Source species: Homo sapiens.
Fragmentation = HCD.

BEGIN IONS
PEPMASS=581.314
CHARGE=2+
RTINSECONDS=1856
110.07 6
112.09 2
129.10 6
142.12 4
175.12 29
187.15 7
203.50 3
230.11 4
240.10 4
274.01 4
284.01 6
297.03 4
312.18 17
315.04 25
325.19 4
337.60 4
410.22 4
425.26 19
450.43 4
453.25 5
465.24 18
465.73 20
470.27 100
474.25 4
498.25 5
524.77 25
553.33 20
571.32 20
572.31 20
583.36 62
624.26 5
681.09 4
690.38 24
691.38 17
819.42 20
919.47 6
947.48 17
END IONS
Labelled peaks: y1 +R = 175.12 | y2 +H = 312.18 | y3 +I = 425.26 | y4 +Q = 553.33 | y5 +H = 690.38 | y6 +Q[Deamidated] = 819.42 | y6++ = 410.22 | y7 +Q = 947.48 | y7++ = 474.25 | y8++ +T = 524.77 | y7-NH3++ = 465.73 | b3-H2O = 325.19 | a2 = 187.15 | prec-H2O++ = 572.31 | int TQ = 230.11 | immonium H = 110.07 | immonium R-NH3 = 112.09
What it could be:
- ITQQ[Deamidated]HQIHR (prob. 95%)
Protein match: Nuclear receptor coactivator 5 (NCOA5, Q9HCD5) | Species: Homo sapiens | Precursor neutral mass: 1160.613 Da | Order not fixed by the main ion series: none